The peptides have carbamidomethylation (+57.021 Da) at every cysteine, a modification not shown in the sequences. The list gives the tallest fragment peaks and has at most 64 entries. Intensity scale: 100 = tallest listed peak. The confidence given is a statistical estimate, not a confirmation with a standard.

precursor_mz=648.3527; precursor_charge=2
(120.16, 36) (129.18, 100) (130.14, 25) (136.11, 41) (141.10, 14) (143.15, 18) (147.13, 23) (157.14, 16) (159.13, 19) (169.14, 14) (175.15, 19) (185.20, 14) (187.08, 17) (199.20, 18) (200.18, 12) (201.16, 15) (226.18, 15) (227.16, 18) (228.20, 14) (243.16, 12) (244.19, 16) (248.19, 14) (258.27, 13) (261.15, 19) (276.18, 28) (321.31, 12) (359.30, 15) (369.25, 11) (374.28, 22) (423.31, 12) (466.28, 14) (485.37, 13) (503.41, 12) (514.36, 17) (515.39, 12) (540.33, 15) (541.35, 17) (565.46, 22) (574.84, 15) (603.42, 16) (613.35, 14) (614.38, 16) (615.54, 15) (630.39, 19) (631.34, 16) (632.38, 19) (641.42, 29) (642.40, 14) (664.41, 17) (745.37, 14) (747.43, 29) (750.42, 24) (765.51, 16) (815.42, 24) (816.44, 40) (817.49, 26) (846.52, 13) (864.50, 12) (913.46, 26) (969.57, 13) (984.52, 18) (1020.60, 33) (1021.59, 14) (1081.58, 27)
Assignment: FKFQIEELNK 0.99
Modified residues: none | Precursor error: -1.0 ppm | Share of listed intensity explained: 32% | Bond coverage: 9 of 9 | Measured neutral mass: 1294.691 Da
Fragment assignments:
ion	m/z
y1-H2O	129.18
y1	147.13
y2-H2O	243.16
y2-NH3	244.19
a2	248.19
b2-H2O	258.27
y2	261.15
b2	276.18
y3	374.28
b3	423.31
y4	503.41
y9(2+)	574.84
y5-H2O	614.38
y5	632.38
b5	664.41
y6	745.37
y8	1020.60
y8+i	1021.59

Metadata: Sample species: Exaiptasia diaphana. The sample: material: host tissue fraction (symbionts removed). Proteolysis was carried out with trypsin. Instrument = Orbitrap Fusion Lumos; fragmentation = HCD. Fragment tolerance: 0.5 m/z.